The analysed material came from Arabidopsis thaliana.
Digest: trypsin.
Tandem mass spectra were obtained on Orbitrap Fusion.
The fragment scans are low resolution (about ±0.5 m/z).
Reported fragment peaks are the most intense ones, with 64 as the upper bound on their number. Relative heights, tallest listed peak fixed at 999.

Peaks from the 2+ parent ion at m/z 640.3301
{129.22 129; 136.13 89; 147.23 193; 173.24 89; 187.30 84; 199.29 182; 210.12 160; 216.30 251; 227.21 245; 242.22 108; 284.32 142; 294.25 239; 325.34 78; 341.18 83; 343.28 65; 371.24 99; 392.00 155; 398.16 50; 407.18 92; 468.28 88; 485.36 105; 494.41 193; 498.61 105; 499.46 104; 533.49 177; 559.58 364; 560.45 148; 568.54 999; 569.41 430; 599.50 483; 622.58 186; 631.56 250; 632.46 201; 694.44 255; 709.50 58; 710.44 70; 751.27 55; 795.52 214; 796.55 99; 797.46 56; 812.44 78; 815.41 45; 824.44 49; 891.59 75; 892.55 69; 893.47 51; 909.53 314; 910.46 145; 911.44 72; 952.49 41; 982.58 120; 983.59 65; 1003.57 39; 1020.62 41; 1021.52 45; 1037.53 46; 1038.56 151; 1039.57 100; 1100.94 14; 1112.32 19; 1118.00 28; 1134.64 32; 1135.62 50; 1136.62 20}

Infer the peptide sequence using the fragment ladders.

The neutral mass is 1278.646 Da for the 2+ precursor at m/z 640.3301.

y ladder, starting at 19.018 for water plus a proton, read from the C-terminus:
y1 147.23: +128.21 = K/Q
y2 294.25: +147.02 = F
y3 407.18: +112.93 = L/I
y4 494.41: +87.23 = S
y6 694.44: +200.03 = a gap that may be A + E, or L/I + S, or T + V (this step gives no order)
y7 795.52: +101.08 = T
y8 909.53: +114.01 = N
y9 1038.56: +129.03 = E
y10 1135.62: +97.06 = P
From: last y ion; to: whole peptide (MH+); difference: 144.03 = a gap that may be G + S (this step gives no order)

b series | from N-terminus | start H+ (1.007):
b? 242.22: +241.21 = a gap that may be K/Q + L/I (this step gives no order)
b? 371.24: +129.02 = E
b? 485.36: +114.12 = N

These steps get as far as <144.03>PENT<200.03>SLF(K/Q), leaving the gaps open. Each L may be isoleucine.

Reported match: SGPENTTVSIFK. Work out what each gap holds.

144.03: SG, 144.053 by calculation
200.03: TV, 200.116 by calculation
Its calculated mass is 1278.646 Da, and the precursor gives 1278.646.

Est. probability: 0.99
Peak identities: 129.22: y1-H2O, 147.23: y1, 242.22: b3, 294.25: y2, 343.28: a4, 371.24: b4, 407.18: y3, 468.28: b5-NH3, 485.36: b5, 494.41: y4, 559.58: y10-H2O 2+, 568.54: y10 2+, 631.56: precursor-H2O 2+, 694.44: y6, 795.52: y7, 796.55: y7 M+1, 891.59: y8-H2O, 909.53: y8, 910.46: y8 M+1, 1020.62: y9-H2O, 1021.52: y9-NH3, 1038.56: y9, 1039.57: y9 M+1, 1135.62: y10, 1136.62: y10 M+1